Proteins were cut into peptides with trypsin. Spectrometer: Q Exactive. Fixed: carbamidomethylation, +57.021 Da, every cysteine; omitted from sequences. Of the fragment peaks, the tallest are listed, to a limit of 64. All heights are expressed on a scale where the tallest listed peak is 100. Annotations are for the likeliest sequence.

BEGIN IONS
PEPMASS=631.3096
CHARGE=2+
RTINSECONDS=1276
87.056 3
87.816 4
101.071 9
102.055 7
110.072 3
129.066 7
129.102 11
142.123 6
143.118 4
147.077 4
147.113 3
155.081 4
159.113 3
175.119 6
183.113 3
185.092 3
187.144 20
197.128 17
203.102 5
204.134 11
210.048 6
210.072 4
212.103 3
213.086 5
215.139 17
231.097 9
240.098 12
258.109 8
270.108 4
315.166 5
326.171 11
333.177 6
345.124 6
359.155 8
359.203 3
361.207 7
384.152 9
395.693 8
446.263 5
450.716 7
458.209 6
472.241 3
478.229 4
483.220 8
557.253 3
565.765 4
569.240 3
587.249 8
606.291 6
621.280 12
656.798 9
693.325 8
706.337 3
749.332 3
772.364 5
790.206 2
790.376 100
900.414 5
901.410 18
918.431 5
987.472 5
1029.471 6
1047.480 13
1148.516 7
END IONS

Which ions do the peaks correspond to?
y1+ = 147.113, y2+ = 204.134, y3+ = 333.177, y4+ = 446.263, y5+ = 606.291, y6+ = 693.325, y7+ = 790.376, y7++ = 395.693, y8+ = 918.431, y9+ = 1047.480, y10+ = 1148.516, b2+ = 215.139, b4+ = 472.241, y1-H2O+ = 129.102, y3-H2O+ = 315.166, y7-H2O+ = 772.364, y8-NH3+ = 901.410, y8-H2O++ = 450.716, y9-H2O+ = 1029.471, y10-H2O++ = 565.765, b2-H2O+ = 197.128, b3-H2O+ = 326.171, a2+ = 187.144, internal-PS = 185.092, internal-TE-CO = 203.102, internal-TE-H2O = 213.086, internal-TE = 231.097, internal-EQ-H2O = 240.098, internal-EQ = 258.109, internal-PSC = 345.124, internal-TEQ = 359.155, internal-PSCI = 458.209, internal-PSCIE = 587.249, Q immonium = 101.071, E immonium = 102.055

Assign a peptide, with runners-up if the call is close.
{"ITEQPSCIEGK": "near certain"}

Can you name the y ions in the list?
y1, y2, y3, y4, y5, y6, y7, y8, y9 and y10.